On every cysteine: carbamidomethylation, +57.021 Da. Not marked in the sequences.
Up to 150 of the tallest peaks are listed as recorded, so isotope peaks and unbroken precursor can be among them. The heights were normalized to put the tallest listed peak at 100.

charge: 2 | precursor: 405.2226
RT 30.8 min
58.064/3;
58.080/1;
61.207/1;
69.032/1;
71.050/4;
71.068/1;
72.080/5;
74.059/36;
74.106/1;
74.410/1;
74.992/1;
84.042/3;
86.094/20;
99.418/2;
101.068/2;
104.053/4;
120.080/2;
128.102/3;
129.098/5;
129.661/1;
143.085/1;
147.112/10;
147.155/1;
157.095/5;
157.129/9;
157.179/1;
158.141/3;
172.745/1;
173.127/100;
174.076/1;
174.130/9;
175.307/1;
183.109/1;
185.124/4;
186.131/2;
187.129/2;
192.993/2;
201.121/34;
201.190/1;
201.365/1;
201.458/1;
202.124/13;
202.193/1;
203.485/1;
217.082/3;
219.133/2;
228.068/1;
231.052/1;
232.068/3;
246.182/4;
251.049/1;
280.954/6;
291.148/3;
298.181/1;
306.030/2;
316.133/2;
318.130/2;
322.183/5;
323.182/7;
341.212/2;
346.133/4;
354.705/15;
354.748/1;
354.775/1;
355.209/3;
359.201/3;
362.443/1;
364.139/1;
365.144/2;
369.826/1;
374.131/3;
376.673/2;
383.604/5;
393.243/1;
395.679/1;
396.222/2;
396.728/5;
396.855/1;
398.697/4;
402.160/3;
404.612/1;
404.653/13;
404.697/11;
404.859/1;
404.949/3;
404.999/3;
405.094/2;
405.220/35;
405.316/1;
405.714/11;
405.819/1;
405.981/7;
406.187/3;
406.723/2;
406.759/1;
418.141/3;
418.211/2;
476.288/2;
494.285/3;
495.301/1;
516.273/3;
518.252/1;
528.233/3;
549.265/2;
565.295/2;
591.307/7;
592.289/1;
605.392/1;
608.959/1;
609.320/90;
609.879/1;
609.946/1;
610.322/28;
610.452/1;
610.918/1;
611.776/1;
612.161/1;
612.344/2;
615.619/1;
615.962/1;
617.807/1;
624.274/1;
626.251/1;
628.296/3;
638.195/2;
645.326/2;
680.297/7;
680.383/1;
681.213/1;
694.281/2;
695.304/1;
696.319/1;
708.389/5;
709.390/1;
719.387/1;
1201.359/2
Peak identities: 147.112 = y1; 246.182 = y2; 393.243 = y3; 609.320 = y5; 708.389 = y6; 201.121 = b2; 476.288 = y4-H2O; 591.307 = y5-H2O; 592.289 = y5-NH3; 183.109 = b2-H2O; 645.326 = b6-H2O; 74.059 = a1; 173.127 = a2; 396.222 = parent-H2O++; 405.220 = parent++; 217.082 = int DT; 72.080 = immonium V; 120.080 = immonium F; 174.130 = a2 M+1; 610.322 = y5 M+1; 709.390 = y6 M+1
Peptide candidates: {"TVDTFVK": "85%", "something unlisted": "15%"}
Mods: none; Formula: C37H60N8O12; Calculated mass: 808.4331 Da; Mass error: -3.0 ppm; Intensity explained: 56%; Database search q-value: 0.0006; Observed mass: 808.431 Da

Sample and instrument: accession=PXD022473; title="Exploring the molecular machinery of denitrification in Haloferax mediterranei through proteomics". The analysed material came from Haloferax mediterranei ATCC 33500. Recorded for this sample: strain: R-4 (ATCC 33500); material: membrane fraction (detergent micelles); genotype: wild type; treatment: anaerobic with 50 mM nitrate (denitrifying); time: 6 days anaerobic incubation; medium: 20% salt water with 0.5% yeast extract; extract: Triton X-100 solubilised membrane proteins; method: reversed-phase peptide LC, positive ESI QTOF, Auto MS/MS. The peptides come from proteins digested with trypsin. The experiment used CID for fragmentation.